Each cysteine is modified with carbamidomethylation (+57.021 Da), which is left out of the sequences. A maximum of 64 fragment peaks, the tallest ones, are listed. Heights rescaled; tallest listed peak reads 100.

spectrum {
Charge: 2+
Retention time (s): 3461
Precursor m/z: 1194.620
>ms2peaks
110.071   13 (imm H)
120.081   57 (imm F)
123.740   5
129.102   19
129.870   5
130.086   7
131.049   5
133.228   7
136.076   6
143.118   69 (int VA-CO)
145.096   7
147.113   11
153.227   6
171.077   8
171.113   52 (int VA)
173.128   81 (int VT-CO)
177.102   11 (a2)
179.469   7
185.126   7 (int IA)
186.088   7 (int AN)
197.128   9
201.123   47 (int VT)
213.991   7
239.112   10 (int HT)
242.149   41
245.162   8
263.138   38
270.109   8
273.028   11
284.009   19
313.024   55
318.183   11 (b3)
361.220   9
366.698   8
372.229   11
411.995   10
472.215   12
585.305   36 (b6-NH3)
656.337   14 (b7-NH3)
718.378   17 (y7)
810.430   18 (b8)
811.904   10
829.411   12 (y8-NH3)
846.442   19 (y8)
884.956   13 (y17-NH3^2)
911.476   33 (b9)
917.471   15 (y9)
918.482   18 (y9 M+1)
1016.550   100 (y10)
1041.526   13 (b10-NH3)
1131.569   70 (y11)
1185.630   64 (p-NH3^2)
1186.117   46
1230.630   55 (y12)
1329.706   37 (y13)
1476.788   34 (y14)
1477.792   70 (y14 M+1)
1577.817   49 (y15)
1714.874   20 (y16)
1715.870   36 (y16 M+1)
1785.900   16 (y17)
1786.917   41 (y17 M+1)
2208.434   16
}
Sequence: GFIANVAHTFVVDVAQGTQVTGR via the M+1 peak [highly likely]
PTMs: none; Theoretical neutral mass: 2386.2393 Da; Intensity explained: 74%; Backbone bonds with an ion: 12 of 22; Neutral mass: 2387.225 Da (M+1 peak); Order not fixed by the main ion series: G1-I3, A4-V6, G17-R23

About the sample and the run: Sample source (organism): Homo sapiens. Dissociation method: HCD.